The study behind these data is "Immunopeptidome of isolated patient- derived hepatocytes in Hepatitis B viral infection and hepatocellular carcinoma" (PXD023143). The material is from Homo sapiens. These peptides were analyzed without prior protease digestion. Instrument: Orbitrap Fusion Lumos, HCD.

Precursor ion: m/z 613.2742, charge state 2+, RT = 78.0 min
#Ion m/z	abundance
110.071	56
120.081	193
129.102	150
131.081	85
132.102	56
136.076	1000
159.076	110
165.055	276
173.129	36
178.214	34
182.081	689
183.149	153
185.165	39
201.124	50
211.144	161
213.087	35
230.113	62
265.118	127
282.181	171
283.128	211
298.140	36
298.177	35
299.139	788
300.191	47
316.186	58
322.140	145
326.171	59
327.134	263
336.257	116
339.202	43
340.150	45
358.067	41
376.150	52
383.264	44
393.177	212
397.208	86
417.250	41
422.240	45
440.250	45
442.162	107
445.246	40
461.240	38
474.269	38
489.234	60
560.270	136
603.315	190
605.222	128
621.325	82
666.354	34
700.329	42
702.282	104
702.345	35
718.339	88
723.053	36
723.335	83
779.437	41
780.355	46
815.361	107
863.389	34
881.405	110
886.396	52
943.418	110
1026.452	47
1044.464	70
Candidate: YYYDPLAGTY (very high)
Theoretical neutral mass: 1224.5339 Da
Precursor error: -0.0 ppm
Share of listed intensity explained: 75%
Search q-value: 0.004
Source protein: RNA-binding protein 6 (RBM6, P78332)
Position in protein: 798-807
Species: Homo sapiens
Observed mass: 1224.534 Da
Stretches of unproven order: Y3-D4
Labelled peaks: 136.076 imm Y | 299.139 a2 | 182.081 y1 | 327.134 b2 | 393.177 y4-H2O | 283.128 y2 | 603.315 y6-H2O | 282.181 int. PLA | 211.144 int. PL | 183.149 int. PL-CO | 322.140 y3-H2O | 605.222 b4 | 265.118 y2-H2O | 881.405 y8-H2O | 159.076 int. GT | 943.418 b8 | 442.162 int. YYD | 815.361 b6 | 702.282 b5 | 718.339 y7-H2O | 397.208 int. DPLA | 131.081 int. GT-CO | 621.325 y6 | 1044.464 b9 | 230.113 int. AGT | 489.234 int. YDPL | 326.171 int. DPL | 376.150 int. YDP | 886.396 b7 | 1026.452 b9-H2O | 340.150 y3 | 440.250 int. PLAGT | 339.202 int. PLAG | 213.087 int. DP